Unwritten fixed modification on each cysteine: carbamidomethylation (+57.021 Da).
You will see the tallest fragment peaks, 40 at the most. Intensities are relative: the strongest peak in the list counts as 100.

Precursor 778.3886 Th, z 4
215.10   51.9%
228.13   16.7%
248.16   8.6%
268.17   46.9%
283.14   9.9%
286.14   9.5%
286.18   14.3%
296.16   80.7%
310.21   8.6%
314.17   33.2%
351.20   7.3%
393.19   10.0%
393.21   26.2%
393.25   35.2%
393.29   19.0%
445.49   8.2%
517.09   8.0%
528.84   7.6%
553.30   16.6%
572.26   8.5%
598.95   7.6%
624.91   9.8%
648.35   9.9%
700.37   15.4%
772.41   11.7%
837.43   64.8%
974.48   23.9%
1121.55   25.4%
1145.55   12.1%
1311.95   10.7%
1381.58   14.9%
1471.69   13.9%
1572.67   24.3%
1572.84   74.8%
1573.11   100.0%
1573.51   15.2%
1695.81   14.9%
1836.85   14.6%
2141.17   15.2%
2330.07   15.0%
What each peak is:
  248.16 y2
  553.30 y5
  700.37 y6
  837.43 y7
  974.48 y8
  1121.55 y9
  215.10 b2
  314.17 b3
  296.16 b3-18
  286.18 a3
  310.21 int PIV
  648.35 int PIVNSH
Matches:
#1 (+42.01)-ATVQPIVNSHLSELDEDVFHHFGFTTK, 0.90
Chemical formula: C141H208N36O44
Calculated mass: 3109.5145 Da
Error: +3.5 ppm
Order taken from the database: A1-T2, Q4-V18, G23-T25, T26-K27

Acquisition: Derived from Schistosoma mansoni. Sample details: material: esophageal fragment; time: adult, 45 days after mouse infection. Proteolysis was carried out with trypsin.